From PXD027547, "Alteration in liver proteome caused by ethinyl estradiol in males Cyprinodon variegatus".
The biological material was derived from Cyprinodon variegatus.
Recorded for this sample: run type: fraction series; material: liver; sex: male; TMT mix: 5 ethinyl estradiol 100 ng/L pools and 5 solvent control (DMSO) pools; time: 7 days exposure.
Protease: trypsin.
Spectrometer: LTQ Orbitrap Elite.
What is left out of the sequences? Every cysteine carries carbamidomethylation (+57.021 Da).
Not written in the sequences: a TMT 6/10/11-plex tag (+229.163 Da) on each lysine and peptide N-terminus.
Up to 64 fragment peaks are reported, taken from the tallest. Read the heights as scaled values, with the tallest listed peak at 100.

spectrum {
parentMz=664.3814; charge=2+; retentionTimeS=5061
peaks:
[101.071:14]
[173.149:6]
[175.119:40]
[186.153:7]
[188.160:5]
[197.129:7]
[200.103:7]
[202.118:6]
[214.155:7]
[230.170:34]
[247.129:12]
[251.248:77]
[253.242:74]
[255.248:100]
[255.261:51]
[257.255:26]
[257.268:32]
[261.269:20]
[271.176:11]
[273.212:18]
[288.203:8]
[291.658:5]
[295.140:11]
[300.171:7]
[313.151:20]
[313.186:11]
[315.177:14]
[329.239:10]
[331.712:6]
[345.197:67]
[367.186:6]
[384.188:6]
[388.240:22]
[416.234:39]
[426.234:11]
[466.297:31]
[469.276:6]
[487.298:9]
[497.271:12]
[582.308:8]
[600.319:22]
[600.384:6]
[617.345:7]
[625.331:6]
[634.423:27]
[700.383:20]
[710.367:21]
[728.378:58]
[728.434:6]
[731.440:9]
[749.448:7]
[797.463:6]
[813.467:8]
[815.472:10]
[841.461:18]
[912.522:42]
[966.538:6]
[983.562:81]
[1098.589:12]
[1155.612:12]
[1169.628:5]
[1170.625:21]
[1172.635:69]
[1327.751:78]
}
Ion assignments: 175.119 y1; 288.203 y2; 487.298 y4; 600.384 y5; 728.434 y6; 815.472 y7; 912.522 y8; 983.562 y9; 345.197 b1; 416.234 b2; 600.319 b4; 728.378 b5; 841.461 b6; 271.176 y2-NH3; 797.463 y7-H2O; 966.538 y9-NH3; 582.308 b4-H2O; 710.367 b5-H2O; 388.240 a2; 700.383 a5; 813.467 a6; 1327.751 prec; 295.140 internal-PSQ-H2O; 313.151 internal-PSQ; 313.186 internal-QLA; 384.188 internal-APSQ; 426.234 internal-PSQL; 497.271 internal-PSQLA; 625.331 internal-PSQLAQ; 101.071 Q immonium; 230.170 intact tag
Match: DAPSQLAQIR
Estimated confidence: very high
PTMs: only the fixed ones | Molecular formula: C54[13C]4H99N16[15N]O18 | Share of listed intensity explained: 50% | Backbone bonds with an ion: 8 of 9 | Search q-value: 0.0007 | Protein match: Apolipoprotein A-Ib (A0A3Q2D4Y7) | Location: 24-33 | Taxon: Cyprinodon variegatus | Measured neutral mass: 1326.748 Da | Peptide ends: one end was not made by the enzyme | Order not fixed by the main ion series: A7-Q8